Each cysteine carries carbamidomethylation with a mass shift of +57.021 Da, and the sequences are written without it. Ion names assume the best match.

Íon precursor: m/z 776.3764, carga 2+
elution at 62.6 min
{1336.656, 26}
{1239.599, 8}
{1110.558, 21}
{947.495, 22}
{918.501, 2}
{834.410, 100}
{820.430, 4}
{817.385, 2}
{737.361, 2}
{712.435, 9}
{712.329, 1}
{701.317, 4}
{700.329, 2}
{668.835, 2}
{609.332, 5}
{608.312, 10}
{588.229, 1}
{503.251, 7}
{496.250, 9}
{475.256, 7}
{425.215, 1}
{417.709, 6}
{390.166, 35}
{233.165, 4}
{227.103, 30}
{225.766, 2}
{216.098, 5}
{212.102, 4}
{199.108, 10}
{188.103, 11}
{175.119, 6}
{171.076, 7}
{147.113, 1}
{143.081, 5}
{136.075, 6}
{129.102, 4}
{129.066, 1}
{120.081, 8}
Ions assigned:
y1 +R: 175.119
y5: 608.312
y6 +E: 737.361
y7 +P: 834.410
y7++: 417.709
y8 +L: 947.495
y9 +Y: 1110.558
y10 +E: 1239.599
y11 +P: 1336.656
y11++: 668.835
b2 +NT: 216.098
y7-NH3: 817.385
b5-NH3: 588.229
b6-H2O: 700.329
b6-NH3: 701.317
a2: 188.103
int. TP: 199.108
int. PE: 227.103
int. PEY: 390.166
int. PEYL: 503.251
imm. F: 120.081
imm. Y: 136.075
Proposed peptides:
#1 NTPEYLPEGFQTR, confident, 99%
Modified residues: none
Chemical formula: C69H102N18O23
Calculated monoisotopic mass: 1550.7365 Da
Bond coverage: 8 of 12
Protein: Glycosyltransferase (LOC101256157, A0A3Q7FVA6)
Protein positions: 332-344
Species: Solanum lycopersicum

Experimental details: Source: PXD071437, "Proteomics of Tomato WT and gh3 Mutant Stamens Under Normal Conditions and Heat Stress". Biological source: Solanum lycopersicum. The sample: strain: Micro-Tom; material: stamens from 10 mm floral buds. Protein digestion was performed with trypsin. MS/MS acquired on Q Exactive.